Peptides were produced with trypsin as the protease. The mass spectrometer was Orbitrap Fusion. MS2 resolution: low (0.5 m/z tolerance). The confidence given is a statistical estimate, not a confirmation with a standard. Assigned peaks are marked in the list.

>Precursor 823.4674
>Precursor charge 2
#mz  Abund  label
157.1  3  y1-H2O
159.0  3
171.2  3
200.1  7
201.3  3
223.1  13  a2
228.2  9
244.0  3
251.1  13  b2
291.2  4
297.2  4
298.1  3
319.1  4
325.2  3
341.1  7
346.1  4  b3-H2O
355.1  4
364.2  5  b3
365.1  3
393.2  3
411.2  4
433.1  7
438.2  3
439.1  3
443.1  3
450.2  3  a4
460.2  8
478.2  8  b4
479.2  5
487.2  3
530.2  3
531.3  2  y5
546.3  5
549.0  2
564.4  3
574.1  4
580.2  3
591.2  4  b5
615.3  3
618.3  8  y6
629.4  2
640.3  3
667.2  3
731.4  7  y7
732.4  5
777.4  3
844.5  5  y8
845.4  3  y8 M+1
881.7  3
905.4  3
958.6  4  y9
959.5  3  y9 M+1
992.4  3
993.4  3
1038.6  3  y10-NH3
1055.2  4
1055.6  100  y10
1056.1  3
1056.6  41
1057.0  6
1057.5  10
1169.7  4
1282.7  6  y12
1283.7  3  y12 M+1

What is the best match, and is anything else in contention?
* SYLNIPNIISAALTR, 0.99

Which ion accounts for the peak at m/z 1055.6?
What appears at m/z 1055.6 is y10, namely the last 10 residues (PNIISAALTR), charge 1+.